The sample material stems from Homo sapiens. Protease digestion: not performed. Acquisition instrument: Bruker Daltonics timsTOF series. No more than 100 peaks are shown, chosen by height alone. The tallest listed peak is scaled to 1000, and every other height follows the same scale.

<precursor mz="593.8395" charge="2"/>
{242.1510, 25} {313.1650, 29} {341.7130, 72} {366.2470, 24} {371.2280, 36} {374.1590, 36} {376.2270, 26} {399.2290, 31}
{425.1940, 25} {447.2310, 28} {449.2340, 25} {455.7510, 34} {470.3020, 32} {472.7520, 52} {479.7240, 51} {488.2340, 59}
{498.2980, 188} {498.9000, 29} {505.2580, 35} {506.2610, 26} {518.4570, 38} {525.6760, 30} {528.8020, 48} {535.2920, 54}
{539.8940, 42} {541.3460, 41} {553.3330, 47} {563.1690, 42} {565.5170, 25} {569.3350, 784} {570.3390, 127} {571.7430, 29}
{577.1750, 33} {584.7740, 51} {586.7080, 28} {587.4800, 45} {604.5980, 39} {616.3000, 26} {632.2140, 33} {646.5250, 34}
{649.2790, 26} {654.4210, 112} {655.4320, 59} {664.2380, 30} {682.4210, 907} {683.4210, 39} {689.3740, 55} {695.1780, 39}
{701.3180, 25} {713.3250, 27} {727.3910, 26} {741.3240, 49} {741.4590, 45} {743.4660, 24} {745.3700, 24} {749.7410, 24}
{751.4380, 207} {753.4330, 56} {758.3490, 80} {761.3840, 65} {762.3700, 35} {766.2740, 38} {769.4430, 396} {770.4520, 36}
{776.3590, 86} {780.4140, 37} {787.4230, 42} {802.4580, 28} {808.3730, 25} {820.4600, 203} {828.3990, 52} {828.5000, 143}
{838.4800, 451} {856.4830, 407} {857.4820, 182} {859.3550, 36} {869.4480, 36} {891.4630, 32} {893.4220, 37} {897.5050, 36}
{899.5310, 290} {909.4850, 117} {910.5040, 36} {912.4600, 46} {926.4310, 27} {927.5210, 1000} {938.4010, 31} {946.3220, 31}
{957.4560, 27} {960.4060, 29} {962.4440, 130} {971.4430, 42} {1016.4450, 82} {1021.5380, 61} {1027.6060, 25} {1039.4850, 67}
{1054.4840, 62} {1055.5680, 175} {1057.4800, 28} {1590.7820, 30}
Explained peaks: 505.2580 y5; 689.3740 y7 +AI; 399.2290 b3 +REI; 498.2980 b4 +V; 569.3350 b5 +A; 682.4210 b6 +I; 341.7130 b6++; 769.4430 b7 +S; 856.4830 b8 +S; 927.5210 b9 +A; 1055.5680 b10 +Q; 242.1510 y2-H2O; 488.2340 y5-NH3; 751.4380 b7-H2O; 376.2270 b7-H2O++; 838.4800 b8-H2O; 910.5040 b9-NH3; 455.7510 b9-NH3++; 371.2280 a3; 470.3020 a4; 541.3460 a5; 654.4210 a6; 741.4590 a7; 899.5310 a9; 374.1590 int SSAQ; 570.3390 b5 iso1; 655.4320 a6 iso1; 683.4210 b6 iso1; 770.4520 b7 iso1; 857.4820 b8 iso1
Ranked matches:
- REIVAISSAQL - 99%
Mods: none
Formula: C51H91N15O17
Monoisotopic mass: 1185.6717 Da
Precursor error: -6.1 ppm
Intensity explained: 65%
Bond coverage: 8 of 10
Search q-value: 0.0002
Protein match: COMM domain-containing protein 8 (COMMD8, Q9NX08)
Protein positions: 107-117
Organism: Homo sapiens
Measured neutral mass: 1185.664 Da
Residues whose order the peaks leave open: R1-I3